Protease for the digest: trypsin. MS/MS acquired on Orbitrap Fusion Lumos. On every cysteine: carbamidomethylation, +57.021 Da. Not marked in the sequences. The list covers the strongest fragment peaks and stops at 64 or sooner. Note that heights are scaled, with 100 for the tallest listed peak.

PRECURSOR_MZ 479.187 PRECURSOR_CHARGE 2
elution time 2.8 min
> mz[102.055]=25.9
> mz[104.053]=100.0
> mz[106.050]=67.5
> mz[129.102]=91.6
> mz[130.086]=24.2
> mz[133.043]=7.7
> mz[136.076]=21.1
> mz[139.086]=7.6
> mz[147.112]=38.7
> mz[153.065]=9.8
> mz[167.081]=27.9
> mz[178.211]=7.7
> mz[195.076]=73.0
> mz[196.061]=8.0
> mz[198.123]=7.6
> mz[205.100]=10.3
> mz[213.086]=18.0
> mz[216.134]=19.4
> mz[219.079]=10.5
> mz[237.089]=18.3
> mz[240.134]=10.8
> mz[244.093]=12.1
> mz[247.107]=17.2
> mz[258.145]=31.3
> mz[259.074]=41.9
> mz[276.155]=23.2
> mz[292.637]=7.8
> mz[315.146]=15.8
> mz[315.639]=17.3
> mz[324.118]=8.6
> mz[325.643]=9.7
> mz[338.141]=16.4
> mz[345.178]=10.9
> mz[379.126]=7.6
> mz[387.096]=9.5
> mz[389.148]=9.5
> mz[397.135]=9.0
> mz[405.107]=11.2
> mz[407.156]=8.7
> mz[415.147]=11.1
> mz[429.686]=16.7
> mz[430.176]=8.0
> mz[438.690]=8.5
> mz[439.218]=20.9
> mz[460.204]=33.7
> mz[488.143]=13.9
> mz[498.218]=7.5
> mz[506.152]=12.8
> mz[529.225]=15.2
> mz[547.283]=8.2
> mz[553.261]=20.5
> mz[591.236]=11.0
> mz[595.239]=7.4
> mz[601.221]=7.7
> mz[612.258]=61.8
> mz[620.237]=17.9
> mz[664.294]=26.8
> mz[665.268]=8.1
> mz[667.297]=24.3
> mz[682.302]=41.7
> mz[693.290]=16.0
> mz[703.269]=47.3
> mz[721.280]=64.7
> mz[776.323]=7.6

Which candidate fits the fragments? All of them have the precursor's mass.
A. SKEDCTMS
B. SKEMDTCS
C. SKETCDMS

Best fit: A
Matched b and y ions per candidate: 8 for A, 4 for B and 5 for C.

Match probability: 99%
Labelled peaks:
106.050  y1
237.089  y2
338.141  y3
216.134  b2
345.178  b3
460.204  b4
620.237  b5
721.280  b6
219.079  y2-18
198.123  b2-18
703.269  b6-18
693.290  a6
387.096  internal-EDC-18
405.107  internal-EDC
506.152  internal-EDCT
102.055  immonium E
104.053  immonium M
133.043  immonium C(cam)